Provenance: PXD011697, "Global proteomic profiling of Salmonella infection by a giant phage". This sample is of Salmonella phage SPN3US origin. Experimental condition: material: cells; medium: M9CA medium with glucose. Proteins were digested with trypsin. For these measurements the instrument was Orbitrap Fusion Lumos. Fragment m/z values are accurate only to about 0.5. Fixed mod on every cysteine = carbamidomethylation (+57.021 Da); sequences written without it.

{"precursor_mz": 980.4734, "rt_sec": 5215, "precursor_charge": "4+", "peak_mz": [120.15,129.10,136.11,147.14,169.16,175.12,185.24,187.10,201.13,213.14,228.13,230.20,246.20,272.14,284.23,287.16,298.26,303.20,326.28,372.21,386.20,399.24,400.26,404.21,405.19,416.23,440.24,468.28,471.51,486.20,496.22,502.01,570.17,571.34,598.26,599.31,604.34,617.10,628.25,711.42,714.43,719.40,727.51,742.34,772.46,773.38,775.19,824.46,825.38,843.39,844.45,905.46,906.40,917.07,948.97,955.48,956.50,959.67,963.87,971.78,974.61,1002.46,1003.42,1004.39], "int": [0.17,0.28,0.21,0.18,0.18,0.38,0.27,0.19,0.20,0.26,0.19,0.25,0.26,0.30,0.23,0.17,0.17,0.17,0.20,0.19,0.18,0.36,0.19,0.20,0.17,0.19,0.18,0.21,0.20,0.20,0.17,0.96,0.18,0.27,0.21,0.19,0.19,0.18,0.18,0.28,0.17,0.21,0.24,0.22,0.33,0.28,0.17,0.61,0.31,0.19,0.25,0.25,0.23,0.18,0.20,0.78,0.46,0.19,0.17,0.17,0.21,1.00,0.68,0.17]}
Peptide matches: {"KGVTPDIIMPTGNEETETGEKFEDNALPWDSIDAAK": "90%"}
Mass error: +3.3 ppm; Share of listed intensity explained: 41%; Bonds covered: 12 of 35; Stretches of unproven order: K1-T4, P5-D6, P10-E14, E15-L27, S31-I32, D33-A35
Annotation: 1002.46: y9 | 502.01: y9(2+) | 955.48: b9 | 824.46: b8 | 956.50: b9 13C | 825.38: b8 13C | 272.14: y3-NH3 | 711.42: b7 | 129.10: y1-H2O | 905.46: y8 | 727.51: b14(2+) | 719.40: y7 | 598.26: b6 | 201.13: y2-NH3 | 404.21: y4 | 604.34: y6 | 386.20: b4 | 147.14: y1 | 120.15: imm F